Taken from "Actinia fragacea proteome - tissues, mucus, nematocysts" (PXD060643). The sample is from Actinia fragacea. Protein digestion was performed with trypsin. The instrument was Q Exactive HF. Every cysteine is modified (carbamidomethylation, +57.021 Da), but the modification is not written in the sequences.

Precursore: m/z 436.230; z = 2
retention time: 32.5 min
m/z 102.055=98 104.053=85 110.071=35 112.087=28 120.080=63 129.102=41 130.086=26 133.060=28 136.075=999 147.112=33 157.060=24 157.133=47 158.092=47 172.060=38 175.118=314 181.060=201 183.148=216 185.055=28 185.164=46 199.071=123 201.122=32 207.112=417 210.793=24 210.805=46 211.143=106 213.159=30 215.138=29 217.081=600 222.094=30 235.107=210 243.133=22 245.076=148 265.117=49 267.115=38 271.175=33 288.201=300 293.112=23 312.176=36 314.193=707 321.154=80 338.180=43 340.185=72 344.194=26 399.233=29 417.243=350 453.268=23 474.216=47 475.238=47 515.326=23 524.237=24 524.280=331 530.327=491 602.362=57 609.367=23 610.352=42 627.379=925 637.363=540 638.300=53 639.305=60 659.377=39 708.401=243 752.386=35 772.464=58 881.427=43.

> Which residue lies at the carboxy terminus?
R, that is, arginine.

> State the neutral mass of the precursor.
It comes to 870.445 Da, via (m/z − 1.00728) × 2.

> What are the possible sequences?
DEPLELR 0.99

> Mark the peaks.
imm. E = 102.055 | imm. R-NH3 = 112.087 | y1-NH3 = 158.092 | y1 = 175.118 | internal PL-CO = 183.148 | internal PL = 211.143 | internal LE-CO = 215.138 | a2 = 217.081 | internal LE = 243.133 | b2 = 245.076 | y2-NH3 = 271.175 | y2 = 288.201 | y5(2+) = 314.193 | internal EPL = 340.185 | y3-H2O = 399.233 | y3 = 417.243 | internal PLEL = 453.268 | y4 = 530.327 | y5-H2O = 609.367 | y5-NH3 = 610.352 | y5 = 627.379

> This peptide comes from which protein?
Filamin-A-like (LOC116305872, A0A6P8IWE9, Actinia tenebrosa), residues 1750 to 1756.

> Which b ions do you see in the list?
b2.